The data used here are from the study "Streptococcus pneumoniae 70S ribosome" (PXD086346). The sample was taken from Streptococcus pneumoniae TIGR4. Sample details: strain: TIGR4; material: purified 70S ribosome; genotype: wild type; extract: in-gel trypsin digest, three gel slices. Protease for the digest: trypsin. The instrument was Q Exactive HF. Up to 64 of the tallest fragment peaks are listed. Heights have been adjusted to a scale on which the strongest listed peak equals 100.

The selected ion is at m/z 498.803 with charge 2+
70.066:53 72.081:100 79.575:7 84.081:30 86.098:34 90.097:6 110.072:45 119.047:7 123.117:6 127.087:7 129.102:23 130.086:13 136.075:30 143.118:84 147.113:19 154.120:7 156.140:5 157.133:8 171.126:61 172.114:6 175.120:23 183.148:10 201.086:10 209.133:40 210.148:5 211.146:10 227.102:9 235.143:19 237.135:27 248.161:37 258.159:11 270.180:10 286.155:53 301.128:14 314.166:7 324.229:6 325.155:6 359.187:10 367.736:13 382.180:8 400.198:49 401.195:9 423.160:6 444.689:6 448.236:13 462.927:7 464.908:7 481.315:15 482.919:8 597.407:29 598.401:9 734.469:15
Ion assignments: V immonium 72.08, P immonium 70.07, b3 400.20, H immonium 110.07, L/I immonium 86.10, Y immonium 136.08, y5 597.41, internal-HV 237.14, y1 175.12, a2 235.14, y6 734.47, y4-NH3 481.32, internal-YH 301.13, y6(2+) 367.74, internal-PL 211.15, internal-PL-CO 183.15, internal-PLL 324.23
Ranked matches:
- VYHVPLLR [likely, 80%]